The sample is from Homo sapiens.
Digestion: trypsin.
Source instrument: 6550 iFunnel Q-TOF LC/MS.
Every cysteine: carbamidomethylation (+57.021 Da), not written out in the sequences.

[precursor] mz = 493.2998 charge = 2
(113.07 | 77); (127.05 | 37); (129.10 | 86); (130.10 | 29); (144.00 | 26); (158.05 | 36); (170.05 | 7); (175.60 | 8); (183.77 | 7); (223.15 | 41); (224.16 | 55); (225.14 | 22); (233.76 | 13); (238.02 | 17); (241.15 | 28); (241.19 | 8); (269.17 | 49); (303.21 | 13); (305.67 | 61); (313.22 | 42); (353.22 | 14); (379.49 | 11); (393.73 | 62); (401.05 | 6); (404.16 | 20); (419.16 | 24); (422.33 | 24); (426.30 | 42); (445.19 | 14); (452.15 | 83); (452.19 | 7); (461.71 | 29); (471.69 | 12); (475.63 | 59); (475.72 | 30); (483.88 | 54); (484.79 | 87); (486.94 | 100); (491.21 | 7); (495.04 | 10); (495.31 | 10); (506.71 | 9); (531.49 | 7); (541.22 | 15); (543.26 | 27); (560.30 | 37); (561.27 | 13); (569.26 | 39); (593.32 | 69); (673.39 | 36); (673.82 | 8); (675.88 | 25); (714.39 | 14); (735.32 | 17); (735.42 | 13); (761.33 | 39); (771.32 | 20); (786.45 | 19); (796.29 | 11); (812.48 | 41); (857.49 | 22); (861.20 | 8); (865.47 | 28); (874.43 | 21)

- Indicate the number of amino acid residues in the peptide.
  The peptide is 8 residues long.

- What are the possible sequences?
  KALIPCKR (99%)

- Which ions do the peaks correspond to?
  484.79 [precursor-17^2+]; 393.73 [y6^2+]; 426.30 [b4]; 313.22 [b3]; 560.30 [y4]; 673.39 [y5]; 543.26 [y4-17]; 857.49 [y7]; 786.45 [y6]; 303.21 [y2]

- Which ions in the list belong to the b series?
  b3 and b4.

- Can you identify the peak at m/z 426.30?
  Peak m/z 426.30 -> b4: the first 4 residues (KALI), charge 1+.

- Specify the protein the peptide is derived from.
  Mammalian ependymin-related protein 1 (EPDR1, Q9UM22), residues 83 to 90.

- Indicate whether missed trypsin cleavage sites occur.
  The enzyme failed to cut after K1 and K7, giving a count of 2.